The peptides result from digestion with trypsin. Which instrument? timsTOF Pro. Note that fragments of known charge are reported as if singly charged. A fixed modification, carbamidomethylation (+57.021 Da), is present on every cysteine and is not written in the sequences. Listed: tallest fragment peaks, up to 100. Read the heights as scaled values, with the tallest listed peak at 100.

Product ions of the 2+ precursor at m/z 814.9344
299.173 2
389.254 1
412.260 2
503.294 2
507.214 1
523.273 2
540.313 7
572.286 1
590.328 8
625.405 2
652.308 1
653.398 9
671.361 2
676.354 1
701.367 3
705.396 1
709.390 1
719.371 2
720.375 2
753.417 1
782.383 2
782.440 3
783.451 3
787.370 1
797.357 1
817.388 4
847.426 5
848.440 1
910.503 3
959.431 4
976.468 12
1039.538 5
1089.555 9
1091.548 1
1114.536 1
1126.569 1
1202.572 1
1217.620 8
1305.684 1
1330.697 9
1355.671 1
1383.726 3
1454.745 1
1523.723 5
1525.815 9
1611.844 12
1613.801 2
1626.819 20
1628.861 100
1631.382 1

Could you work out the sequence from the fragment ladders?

Precursor neutral mass is 1627.854 Da (m/z 814.9344, charge state 2+).

We read the y series from the C-terminus, starting from water plus a proton (19.018):
y? 389.254: +370.236 = a gap (residues unknown)
y? 503.294: +114.040 = N
y? 590.328: +87.034 = S
y? 719.371: +129.043 = E
y? 847.426: +128.055 = Q
y? 976.468: +129.042 = E
y? 1089.555: +113.087 = L/I
y? 1217.620: +128.065 = Q
y? 1330.697: +113.077 = L/I
Going from the last y ion to the whole peptide (MH+): 298.16 = a gap (residues unknown)

Reading the b ions from the N-terminus, with a proton (1.007) as the start:
b? 299.173: +298.166 = a gap (residues unknown)
b? 412.260: +113.087 = L/I
b? 540.313: +128.053 = Q
b? 653.398: +113.085 = L/I
b? 782.440: +129.042 = E
b? 910.503: +128.063 = Q
b? 1039.538: +129.035 = E
b? 1126.569: +87.031 = S
b? 1454.745: +328.176 = a gap (residues unknown)
Remainder from the last b ion to MH+ minus water: 156.11 = R

b 1454.745 plus y 389.254 differs from the neutral mass plus two protons by 214.13 = maybe L/I + T; order not shown

These steps get as far as <gap 298.166>LQLEQESN<gap 214.13>R, leaving the gaps open. L = Leu or Ile.

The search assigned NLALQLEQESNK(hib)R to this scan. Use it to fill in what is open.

Gap 298.166 -> NLA (298.164)
Gap 214.13 -> K(hib) (214.132)
Peptide mass: 1627.853 Da (calculated).

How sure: good
What each peak is:
b3 299.173
y2 389.254
b4 412.260
y3 503.294
b5 540.313
y4 590.328
a6 625.405
b6 653.398
y11++ 701.367
y5 719.371
b7 782.440
y6 847.426
b8 910.503
y7-NH3 959.431
y7 976.468
b9 1039.538
y8 1089.555
b10 1126.569
y9 1217.620
y10 1330.697
y11-H2O 1383.726
b12 1454.745
precursor 1628.861